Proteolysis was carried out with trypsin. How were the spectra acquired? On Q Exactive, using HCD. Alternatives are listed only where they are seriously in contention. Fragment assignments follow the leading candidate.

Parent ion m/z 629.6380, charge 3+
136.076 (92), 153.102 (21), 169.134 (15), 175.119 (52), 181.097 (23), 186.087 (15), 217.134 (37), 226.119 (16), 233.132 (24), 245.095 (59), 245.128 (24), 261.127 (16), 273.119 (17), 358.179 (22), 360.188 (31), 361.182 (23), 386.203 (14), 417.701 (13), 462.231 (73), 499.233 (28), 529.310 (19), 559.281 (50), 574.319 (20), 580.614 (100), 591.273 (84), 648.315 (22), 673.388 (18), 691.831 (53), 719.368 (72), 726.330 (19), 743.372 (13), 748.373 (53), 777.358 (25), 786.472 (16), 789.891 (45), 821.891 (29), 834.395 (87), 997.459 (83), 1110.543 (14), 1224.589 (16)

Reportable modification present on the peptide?
Yes. Modification list: oxidation on M3.

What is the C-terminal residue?
The residue is arginine (R).

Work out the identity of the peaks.
175.119 is y1 +R, 361.182 is y3 +GE, 181.097 is y3^2, 462.231 is y4 +T, 591.273 is y5 +E, 719.368 is y6 +K, 360.188 is y6^2, 834.395 is y7 +D, 417.701 is y7^2, 997.459 is y8 +Y, 499.233 is y8^2, 1110.543 is y9 +I, 1224.589 is y10 +N, 648.315 is y11^2 +A, 691.831 is y12^2 +S, 748.373 is y13^2 +L, 821.891 is y14^2 +M(ox), 580.614 is y15^3 +P, 245.128 is b2 +FP, 777.358 is b7, 789.891 is y14-CH4SO^2, 217.134 is a2, 186.087 is int AN, 233.132 is int M(ox)L-CO, 245.095 is int PM(ox), 261.127 is int M(ox)L, 273.119 is int SAN, 358.179 is int PM(ox)L, 386.203 is int LSAN, 136.076 is immonium Y

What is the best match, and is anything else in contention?
FPM(ox)LSANIYDKETGER, 99%